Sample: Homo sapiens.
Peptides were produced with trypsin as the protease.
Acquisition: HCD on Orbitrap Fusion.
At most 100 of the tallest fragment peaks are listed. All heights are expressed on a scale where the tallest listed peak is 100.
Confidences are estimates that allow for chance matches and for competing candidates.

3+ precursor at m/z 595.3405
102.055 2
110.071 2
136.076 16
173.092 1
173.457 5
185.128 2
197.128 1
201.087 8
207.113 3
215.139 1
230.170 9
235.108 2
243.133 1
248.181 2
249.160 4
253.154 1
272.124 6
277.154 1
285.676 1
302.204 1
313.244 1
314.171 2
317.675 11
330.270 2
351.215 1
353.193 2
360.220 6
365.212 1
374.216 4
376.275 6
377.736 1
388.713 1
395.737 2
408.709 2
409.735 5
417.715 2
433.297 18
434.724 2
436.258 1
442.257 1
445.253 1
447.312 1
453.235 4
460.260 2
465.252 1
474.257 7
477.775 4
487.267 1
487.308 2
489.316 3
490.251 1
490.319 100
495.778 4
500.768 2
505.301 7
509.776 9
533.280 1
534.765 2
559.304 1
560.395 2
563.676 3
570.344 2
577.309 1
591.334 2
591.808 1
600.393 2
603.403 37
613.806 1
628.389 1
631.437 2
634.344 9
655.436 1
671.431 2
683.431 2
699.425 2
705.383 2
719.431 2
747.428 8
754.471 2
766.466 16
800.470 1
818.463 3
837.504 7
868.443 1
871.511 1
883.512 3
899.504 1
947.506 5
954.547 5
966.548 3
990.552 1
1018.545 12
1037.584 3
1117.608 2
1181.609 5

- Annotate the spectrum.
  376.275 y_1 +K(tmt); 433.297 y_2 +G; 490.319 y_3 +G; 603.403 y_4 +L; 302.204 y_4^2+; 766.466 y_5 +Y; 837.504 y_6 +A; 966.548 y_7 +E; 1037.584 y_8 +A; 505.301 b_2 +M(ox)K(tmt); 253.154 b_2^2+; 634.344 b_3 +E; 317.675 b_3^2+; 747.428 b_4 +I; 374.216 b_4^2+; 818.463 b_5 +A; 409.735 b_5^2+; 947.506 b_6 +E; 474.257 b_6^2+; 1018.545 b_7 +A; 509.776 b_7^2+; 1181.609 b_8 +Y; 570.344 b_3-64; 683.431 b_4-64; 365.212 b_4-18^2+; 754.471 b_5-64; 883.512 b_6-64; 465.252 b_6-18^2+; 954.547 b_7-64; 500.768 b_7-18^2+; 1117.608 b_8-64; 719.431 a_4; 990.552 a_7; 173.092 internal AE-28; 185.128 internal IA; 201.087 internal AE; 207.113 internal AY-28; 215.139 internal EI-28; 235.108 internal AY; 243.133 internal EI; 249.160 internal YL-28; 272.124 internal AEA; 277.154 internal YL; 314.171 internal EIA; 487.308 internal K(tmt)E; 600.393 internal K(tmt)EI; 671.431 internal K(tmt)EIA; 102.055 Imm-E; 136.076 Imm-Y; 230.170 tag ion

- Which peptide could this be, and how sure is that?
  M(ox)K(tmt)EIAEAYLGGK(tmt)
Posterior probability: 99%

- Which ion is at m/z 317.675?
  That peak, m/z 317.675, is b_3^2+: the first 3 residues (MKE), charge 2+.

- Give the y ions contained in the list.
  y1, y2, y3, y4, y5, y6, y7 and y8.

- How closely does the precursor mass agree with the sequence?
  Referenced to the computed m/z of 595.3391, the error is +2.3 ppm.

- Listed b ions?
  b2, b3, b4, b5, b6, b7 and b8.